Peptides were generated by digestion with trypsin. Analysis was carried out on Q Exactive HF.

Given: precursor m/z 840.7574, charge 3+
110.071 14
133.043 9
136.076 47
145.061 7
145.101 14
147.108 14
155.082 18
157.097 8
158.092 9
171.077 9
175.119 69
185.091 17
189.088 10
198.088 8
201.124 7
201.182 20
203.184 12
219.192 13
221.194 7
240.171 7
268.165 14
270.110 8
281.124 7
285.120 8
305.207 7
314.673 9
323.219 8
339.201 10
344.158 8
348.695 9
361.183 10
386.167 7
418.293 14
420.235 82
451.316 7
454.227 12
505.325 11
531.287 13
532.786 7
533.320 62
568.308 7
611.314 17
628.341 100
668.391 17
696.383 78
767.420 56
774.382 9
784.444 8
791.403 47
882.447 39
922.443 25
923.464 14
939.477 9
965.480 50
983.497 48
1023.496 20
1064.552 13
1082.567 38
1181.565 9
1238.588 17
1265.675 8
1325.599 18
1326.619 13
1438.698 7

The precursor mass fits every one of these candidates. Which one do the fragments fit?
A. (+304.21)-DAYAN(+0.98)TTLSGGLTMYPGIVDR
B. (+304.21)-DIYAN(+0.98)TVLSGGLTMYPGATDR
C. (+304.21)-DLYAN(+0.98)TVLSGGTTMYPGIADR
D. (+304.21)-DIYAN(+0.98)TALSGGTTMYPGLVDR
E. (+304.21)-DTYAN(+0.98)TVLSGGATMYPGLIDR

Answer: C
Match counts for b and y ions: 3 for A, 12 for B, 19 for C, 7 for D and 2 for E.

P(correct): 99%
Labelled peaks:
* 628.34 = y(6)
* 420.24 = b(1)
* 696.38 = b(3)
* 175.12 = y(1)
* 533.32 = b(2)
* 767.42 = b(4)
* 965.48 = b(6)-H2O
* 983.50 = b(6)
* 791.40 = y(7)
* 136.08 = imm. Y
* 882.45 = b(5)
* 1082.57 = b(7)
* 922.44 = y(8)
* 1023.50 = y(9)
* 1325.60 = y(13)
* 155.08 = internal PG
* 668.39 = a(3)
* 1238.59 = y(12)
* 611.31 = y(6)-NH3
* 268.17 = internal PGI
* 531.29 = y(5)
* 1064.55 = b(7)-H2O
* 454.23 = internal PGIAD
* 505.33 = a(2)
* 361.18 = y(3)
* 339.20 = internal PGIA
* 1181.57 = y(11)
* 314.67 = y(6)^2+
* 774.38 = y(7)-NH3
* 158.09 = y(1)-NH3
* 344.16 = y(3)-NH3
* 145.06 = internal SG
* 201.12 = internal TV
* 1438.70 = y(14)